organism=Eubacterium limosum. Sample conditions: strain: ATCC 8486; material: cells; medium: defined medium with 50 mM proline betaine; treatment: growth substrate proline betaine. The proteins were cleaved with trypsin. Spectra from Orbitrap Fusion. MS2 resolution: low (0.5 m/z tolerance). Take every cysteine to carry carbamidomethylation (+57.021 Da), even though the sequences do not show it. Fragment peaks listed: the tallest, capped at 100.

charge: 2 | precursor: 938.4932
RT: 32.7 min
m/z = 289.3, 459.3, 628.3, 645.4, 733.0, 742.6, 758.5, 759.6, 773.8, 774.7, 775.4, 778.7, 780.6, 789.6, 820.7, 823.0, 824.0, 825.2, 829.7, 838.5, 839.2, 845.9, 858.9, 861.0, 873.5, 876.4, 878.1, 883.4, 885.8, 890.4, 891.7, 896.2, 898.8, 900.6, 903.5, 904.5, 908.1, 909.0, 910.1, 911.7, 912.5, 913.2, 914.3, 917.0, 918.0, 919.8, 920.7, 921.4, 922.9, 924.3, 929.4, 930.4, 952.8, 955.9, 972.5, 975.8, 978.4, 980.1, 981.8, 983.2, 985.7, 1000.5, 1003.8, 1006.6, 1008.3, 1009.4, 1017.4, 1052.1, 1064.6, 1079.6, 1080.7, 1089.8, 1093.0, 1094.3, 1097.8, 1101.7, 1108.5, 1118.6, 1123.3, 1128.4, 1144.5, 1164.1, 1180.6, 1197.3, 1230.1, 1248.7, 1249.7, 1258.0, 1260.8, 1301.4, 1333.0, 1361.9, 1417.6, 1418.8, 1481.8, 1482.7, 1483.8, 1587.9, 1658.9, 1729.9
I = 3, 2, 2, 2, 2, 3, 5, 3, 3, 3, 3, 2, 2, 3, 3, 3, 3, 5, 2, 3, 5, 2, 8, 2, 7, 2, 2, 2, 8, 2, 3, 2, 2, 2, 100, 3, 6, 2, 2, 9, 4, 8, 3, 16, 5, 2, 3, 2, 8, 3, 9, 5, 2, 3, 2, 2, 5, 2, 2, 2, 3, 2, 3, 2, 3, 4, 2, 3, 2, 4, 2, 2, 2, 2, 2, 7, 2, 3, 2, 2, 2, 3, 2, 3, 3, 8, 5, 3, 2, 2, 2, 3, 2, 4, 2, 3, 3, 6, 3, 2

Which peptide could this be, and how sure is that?
1. MVVQGLFDIDGNQAVAAK, strong

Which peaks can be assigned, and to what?
p-H2O²⁺ at 929.4 | y12 at 1248.7 | b15 at 1587.9 | y12 M+1 at 1249.7 | y14 at 1418.8 | y3 at 289.3 | b10 at 1118.6 | y13 at 1361.9 | b16 at 1658.9 | b7 at 775.4 | y5 at 459.3 | b8 at 890.4 | b17 at 1729.9

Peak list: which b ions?
b7, b8, b10, b15, b16 and b17.

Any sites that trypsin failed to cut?
The peptide contains none.

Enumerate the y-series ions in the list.
y3, y5, y12, y13 and y14.